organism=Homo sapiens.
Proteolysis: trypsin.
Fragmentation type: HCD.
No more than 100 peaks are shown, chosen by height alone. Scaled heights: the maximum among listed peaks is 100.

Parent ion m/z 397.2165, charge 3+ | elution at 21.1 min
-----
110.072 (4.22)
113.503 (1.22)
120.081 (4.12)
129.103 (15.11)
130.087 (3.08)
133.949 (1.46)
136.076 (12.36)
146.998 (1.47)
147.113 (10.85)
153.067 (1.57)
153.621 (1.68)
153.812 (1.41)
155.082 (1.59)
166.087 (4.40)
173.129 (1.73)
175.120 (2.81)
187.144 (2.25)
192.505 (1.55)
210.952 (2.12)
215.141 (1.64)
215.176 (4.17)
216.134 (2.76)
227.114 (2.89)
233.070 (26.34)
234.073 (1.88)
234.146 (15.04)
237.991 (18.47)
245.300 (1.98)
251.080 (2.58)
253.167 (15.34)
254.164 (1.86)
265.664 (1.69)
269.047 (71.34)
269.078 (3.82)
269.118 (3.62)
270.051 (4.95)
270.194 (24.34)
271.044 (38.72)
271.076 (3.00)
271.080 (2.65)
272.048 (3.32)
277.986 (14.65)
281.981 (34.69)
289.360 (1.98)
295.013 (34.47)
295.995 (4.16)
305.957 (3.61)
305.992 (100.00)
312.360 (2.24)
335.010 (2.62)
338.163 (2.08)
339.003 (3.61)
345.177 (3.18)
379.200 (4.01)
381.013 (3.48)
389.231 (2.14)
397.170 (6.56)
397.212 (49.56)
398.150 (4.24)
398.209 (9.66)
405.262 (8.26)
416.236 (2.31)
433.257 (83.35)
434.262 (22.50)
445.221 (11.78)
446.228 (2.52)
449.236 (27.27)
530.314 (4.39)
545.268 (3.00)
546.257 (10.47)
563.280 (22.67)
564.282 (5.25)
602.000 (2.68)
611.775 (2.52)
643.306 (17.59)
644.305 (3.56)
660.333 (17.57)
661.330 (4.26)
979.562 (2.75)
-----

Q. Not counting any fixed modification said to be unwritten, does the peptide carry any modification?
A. Modifications to report: none.

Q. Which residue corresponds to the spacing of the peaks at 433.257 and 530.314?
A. They sit 97.057 apart, and that matches proline (P) (residue mass 97.053).

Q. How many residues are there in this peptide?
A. 10 residues.

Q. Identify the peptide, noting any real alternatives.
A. LRYPPNSQSK
Reliability: 99%

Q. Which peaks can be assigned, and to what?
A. 129.103 [y1-H2O]; 130.087 [y1-NH3]; 136.076 [Y immonium]; 147.113 [y1]; 216.134 [y2-H2O]; 234.146 [y2]; 253.167 [b2-NH3]; 270.194 [b2]; 345.177 [y3-NH3]; 379.200 [y7++]; 405.262 [a3]; 416.236 [b3-NH3]; 433.257 [b3]; 434.262 [b3 iso1]; 449.236 [y4]; 530.314 [b4]; 545.268 [y5-H2O]; 546.257 [y5-NH3]; 563.280 [y5]; 564.282 [y5 iso1]; 643.306 [y6-NH3]; 644.305 [y6-NH3 iso1]; 660.333 [y6]

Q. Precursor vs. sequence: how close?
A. The theoretical value, m/z 397.2157, yields a relative error of +2.1 ppm.